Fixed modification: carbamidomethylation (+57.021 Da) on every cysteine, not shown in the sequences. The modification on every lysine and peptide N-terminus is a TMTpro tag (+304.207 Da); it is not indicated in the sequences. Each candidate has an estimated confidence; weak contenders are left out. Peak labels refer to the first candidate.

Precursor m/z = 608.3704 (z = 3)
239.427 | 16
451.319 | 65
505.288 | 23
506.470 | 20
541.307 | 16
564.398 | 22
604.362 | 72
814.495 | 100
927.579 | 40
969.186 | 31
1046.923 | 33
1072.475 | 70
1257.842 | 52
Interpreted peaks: 451.319 = y1 +K, 564.398 = y2 +I, 505.288 = b2 +AE, 604.362 = b3 +V, 814.495 = b5 +PL, 927.579 = b6 +I
Rank 1: AEVPLIMNSIK
Confidence: very strong, 99%
Modifications: only the fixed ones | Precursor error: +0.6 ppm | Intensity explained: 58% | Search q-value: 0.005 | Order taken from the database: A1-E2, P4-L5, M7-S9

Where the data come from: This sample is of Homo sapiens origin. Sample details: run type: fraction series; extract: whole proteome (no phospho-enrichment); tmt channels: vehicle (DMSO) or ALK inhibitor (AL1), monoculture or coculture with fibroblasts, 4 replicates each; fraction: 21. The peptides result from digestion with trypsin. Which instrument? Q Exactive.